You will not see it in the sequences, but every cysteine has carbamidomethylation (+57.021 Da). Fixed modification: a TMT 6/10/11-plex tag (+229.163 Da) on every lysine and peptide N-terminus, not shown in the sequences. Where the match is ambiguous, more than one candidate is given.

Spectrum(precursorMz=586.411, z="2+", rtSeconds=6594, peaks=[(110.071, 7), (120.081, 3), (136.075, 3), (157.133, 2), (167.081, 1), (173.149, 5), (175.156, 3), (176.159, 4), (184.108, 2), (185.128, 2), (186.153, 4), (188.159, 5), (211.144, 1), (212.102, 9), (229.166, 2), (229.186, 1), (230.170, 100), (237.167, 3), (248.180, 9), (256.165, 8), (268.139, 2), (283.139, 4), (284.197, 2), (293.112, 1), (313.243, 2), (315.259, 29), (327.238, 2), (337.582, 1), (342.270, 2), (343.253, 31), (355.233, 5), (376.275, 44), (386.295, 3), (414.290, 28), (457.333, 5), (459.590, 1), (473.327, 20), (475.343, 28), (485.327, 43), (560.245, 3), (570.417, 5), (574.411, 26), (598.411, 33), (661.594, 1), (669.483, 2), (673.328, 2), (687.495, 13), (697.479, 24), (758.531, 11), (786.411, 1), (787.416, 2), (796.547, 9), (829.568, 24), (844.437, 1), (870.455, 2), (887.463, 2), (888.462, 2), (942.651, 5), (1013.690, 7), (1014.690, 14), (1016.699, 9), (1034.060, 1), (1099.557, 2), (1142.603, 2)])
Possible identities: {"IAAIVVK": "very strong"}
Chemical formula: C50[13C]8H104N10[15N]2O12
Calculated mass: 1170.8106 Da
Share of listed intensity explained: 76%
Backbone bonds with an ion: 6 of 6
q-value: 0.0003
Source protein: Tight junction protein 2 (Tjp2, Q9Z0U1)
Residues: 88-94
Protein's organism: Mus musculus
Measured neutral mass: 1170.807 Da
Order taken from the database: none
Assignments: {"376.275": "y(1)", "475.343": "y(2)", "574.411": "y(3)", "687.495": "y(4)", "758.531": "y(5)", "829.568": "y(6)", "343.253": "b(1)", "414.290": "b(2)", "485.327": "b(3)", "598.411": "b(4)", "697.479": "b(5)", "796.547": "b(6)", "669.483": "y(4)-H2O", "315.259": "a(1)", "386.295": "a(2)", "457.333": "a(3)", "570.417": "a(4)", "157.133": "int(AI-CO)", "185.128": "int(AI)", "256.165": "int(AAI)", "284.197": "int(AIV)", "355.233": "int(AAIV)", "230.170": "tag ion"}

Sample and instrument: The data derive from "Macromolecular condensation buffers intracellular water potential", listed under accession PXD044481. The sample analysed here came from Mus musculus. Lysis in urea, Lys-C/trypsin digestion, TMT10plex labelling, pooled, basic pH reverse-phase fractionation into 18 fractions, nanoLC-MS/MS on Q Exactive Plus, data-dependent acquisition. Recorded for this sample: material: primary lung fibroblasts; tmt channels: control, hypoosmotic, hyperosmotic, low temperature, high temperature (duplicates) mixed in one run. Proteins were cut into peptides with trypsin. The experiment used HCD for fragmentation.